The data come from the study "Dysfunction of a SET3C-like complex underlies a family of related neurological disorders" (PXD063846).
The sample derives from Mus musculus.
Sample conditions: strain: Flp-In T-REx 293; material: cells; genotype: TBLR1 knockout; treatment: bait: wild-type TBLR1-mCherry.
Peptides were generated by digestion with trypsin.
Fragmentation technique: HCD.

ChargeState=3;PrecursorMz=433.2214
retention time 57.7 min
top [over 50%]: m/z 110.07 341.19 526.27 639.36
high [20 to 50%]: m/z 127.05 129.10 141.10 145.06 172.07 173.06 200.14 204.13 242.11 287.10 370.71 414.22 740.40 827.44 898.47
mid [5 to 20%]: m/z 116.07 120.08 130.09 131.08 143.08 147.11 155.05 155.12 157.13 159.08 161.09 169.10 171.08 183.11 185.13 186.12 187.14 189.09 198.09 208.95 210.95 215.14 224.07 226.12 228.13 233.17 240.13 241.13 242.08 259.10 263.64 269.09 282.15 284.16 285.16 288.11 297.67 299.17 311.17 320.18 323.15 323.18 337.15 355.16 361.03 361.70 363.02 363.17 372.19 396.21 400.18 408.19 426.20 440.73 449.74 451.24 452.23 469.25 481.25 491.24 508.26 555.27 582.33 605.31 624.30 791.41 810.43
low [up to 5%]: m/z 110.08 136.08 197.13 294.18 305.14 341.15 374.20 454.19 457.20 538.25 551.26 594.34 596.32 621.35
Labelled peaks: 147.11 y1 +K, 341.19 y2 +H[Carbamidomethyl], 469.25 y3 +Q, 526.27 y4 +G, 263.64 y4^2, 639.36 y5 +L, 320.18 y5^2, 740.40 y6 +T, 370.71 y6^2, 827.44 y7 +S, 414.22 y7^2, 898.47 y8 +A, 449.74 y8^2, 173.06 b2 +DG, 287.10 b3 +N, 400.18 b4 +L, 129.10 y1-18, 130.09 y1-17, 323.18 y2-18, 451.24 y3-18, 452.23 y3-17, 508.26 y4-18, 361.70 y6-18^2, 440.73 y8-18^2, 155.05 b2-18, 269.09 b3-18, 454.19 b5-17, 145.06 a2, 259.10 a3, 372.19 a4, 131.08 AS-28 internal, 157.13 LA-28 internal, 159.08 AS internal, 161.09 ST-28 internal, 171.08 ST-18 internal, 172.07 GN internal, 185.13 LA internal, 187.14 TL-28 internal, 189.09 ST internal, 197.13 TL-18 internal, 200.14 NL-28 internal, 215.14 TL internal, 228.13 NL internal, 285.16 GNL internal, 299.17 NLA internal, 323.15 QH[Carbamidomethyl] internal, 110.07 imm H
Top candidate: DGNLASTLGQH[Carbamidomethyl]K (prob. 0.75) / anything else (prob. 0.25)